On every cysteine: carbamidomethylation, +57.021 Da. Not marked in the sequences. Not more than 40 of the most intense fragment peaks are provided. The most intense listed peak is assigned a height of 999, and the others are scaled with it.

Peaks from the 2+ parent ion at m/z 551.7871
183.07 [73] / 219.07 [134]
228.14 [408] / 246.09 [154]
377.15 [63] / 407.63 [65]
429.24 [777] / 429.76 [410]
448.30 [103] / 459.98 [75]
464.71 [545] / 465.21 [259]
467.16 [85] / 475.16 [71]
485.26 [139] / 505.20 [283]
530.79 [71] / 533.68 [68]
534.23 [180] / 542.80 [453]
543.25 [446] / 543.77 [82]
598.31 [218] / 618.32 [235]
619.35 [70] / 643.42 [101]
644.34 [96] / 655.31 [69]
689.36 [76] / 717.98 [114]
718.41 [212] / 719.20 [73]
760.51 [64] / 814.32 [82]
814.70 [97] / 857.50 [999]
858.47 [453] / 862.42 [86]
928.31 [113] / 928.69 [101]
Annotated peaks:
y3 +TEK: 377.15
y4 +A: 448.30
y5 +G: 505.20
y6 +L: 618.32
y7 +A: 689.36
y8 +A: 760.51
y9 +P: 857.50
y9^2+: 429.24
y10 +A: 928.69
y10^2+: 464.71
b3 +SSA: 246.09
b6 +PAA: 485.26
b7 +L: 598.31
b8 +G: 655.31
b3-H2O: 228.14
b6-H2O: 467.16
p-H2O^2+: 542.80
y6 isotope: 619.35
y9 isotope: 858.47
Rank 1: SSAPAALGATEK - 0.99
Mods: none | Elemental formula: C46H79N13O18 | Calculated mass: 1101.5666 Da | Mass error: -6.3 ppm | Explained intensity: 65% | Bonds covered: 8 of 11 | Precursor neutral mass: 1101.560 Da | Residues whose order the peaks leave open: T10-K12

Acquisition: The sample was sourced from Prymnesium parvum. The sample: strain: 12B1; material: lyophilized cell pellet; extract: tryptic peptides (urea/SDS lysate). Protease used: trypsin. Instrument and fragmentation method: Orbitrap Fusion, CID. Expect fragment mass errors of up to 0.5 m/z.